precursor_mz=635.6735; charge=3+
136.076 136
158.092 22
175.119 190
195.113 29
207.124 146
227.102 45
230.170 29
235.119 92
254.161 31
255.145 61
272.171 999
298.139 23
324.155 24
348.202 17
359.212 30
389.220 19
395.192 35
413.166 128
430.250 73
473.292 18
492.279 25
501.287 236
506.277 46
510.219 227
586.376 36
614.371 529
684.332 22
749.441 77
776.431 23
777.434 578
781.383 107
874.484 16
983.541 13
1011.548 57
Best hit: [+229.1629]-EAALYPHLPPEADPR (secure)
Mods: a TMT 6/10/11-plex tag on the N-terminus
Chemical formula: C84[13C]4H134N21[15N]O25
Calculated mass: 1903.9995 Da
Precursor mass error: -0.4 ppm
Share of listed intensity explained: 98%
Bonds covered: 11 of 14
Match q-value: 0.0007
Source protein: Sequestosome-1 (SQSTM1, Q13501)
Protein positions: 379-393
Taxon: Homo sapiens
Neutral mass: 1903.999 Da
Marked peaks: 175.119 [y1], 272.171 [y2], 684.332 [y6], 781.383 [y7], 359.212 [b1], 430.250 [b2], 501.287 [b3], 614.371 [b4], 777.434 [b5], 874.484 [b6], 1011.548 [b7], 506.277 [b7(2+)], 158.092 [y1-NH3], 254.161 [y2-H2O], 255.145 [y2-NH3], 473.292 [a3], 586.376 [a4], 749.441 [a5], 195.113 [internal-PP], 207.124 [internal-PH-CO], 227.102 [internal-PE], 235.119 [internal-PH], 298.139 [internal-PEA], 324.155 [internal-PPE], 348.202 [internal-PHL], 395.192 [internal-PPEA], 413.166 [internal-PEAD], 510.219 [internal-PPEAD], 136.076 [Y immonium], 230.170 [intact tag]

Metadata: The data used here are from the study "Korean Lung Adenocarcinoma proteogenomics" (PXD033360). The sample is from Homo sapiens. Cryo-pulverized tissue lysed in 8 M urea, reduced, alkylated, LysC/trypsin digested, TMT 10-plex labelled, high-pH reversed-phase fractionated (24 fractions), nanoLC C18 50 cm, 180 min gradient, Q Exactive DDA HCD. Recorded for this sample: material: lung tissue; clinical group: never-smoker lung adenocarcinoma without EGFR or ALK alteration; extract: tryptic peptides, high-pH reversed-phase fraction, global proteome; fraction: 2. Digested with trypsin. How were the spectra acquired? On Q Exactive, using HCD.